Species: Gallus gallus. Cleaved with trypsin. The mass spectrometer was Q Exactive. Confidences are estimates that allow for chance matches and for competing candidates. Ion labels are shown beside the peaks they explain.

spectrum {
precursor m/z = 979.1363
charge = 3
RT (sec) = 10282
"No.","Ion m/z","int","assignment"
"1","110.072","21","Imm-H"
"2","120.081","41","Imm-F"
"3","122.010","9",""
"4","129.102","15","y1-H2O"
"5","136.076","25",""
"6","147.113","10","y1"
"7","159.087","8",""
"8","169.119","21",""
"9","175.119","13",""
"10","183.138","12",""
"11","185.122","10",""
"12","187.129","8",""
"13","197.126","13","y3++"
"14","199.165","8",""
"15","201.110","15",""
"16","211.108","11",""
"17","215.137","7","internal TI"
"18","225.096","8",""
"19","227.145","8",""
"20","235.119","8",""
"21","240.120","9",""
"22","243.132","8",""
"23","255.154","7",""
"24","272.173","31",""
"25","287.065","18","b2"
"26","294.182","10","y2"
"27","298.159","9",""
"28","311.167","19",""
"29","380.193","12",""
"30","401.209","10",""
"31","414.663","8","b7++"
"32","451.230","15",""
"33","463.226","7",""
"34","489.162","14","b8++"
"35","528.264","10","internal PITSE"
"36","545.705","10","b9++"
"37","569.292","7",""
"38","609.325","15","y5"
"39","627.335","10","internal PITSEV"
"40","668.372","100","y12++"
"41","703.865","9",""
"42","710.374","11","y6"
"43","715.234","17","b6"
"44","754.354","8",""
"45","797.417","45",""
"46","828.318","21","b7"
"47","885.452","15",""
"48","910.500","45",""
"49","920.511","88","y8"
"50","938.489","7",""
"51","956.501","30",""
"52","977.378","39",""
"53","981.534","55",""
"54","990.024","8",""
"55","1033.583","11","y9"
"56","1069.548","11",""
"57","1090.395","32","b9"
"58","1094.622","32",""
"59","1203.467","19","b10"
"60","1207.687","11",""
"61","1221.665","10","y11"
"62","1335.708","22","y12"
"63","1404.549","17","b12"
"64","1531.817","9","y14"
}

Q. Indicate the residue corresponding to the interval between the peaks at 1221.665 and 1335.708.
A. Delta = 114.043; match: asparagine (N) (residue mass 114.043).

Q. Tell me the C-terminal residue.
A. Lysine, i.e. K.

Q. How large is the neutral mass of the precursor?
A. 2934.387 Da, i.e. (m/z − 1.00728) × 3.

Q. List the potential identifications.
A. {"HC(mmts)PEAMIC(mmts)IISNPVNSTIPITSEVFK": "99%"}

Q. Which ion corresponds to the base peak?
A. What appears at m/z 668.372 is y12++, namely the last 12 residues (NSTIPITSEVFK), charge 2+.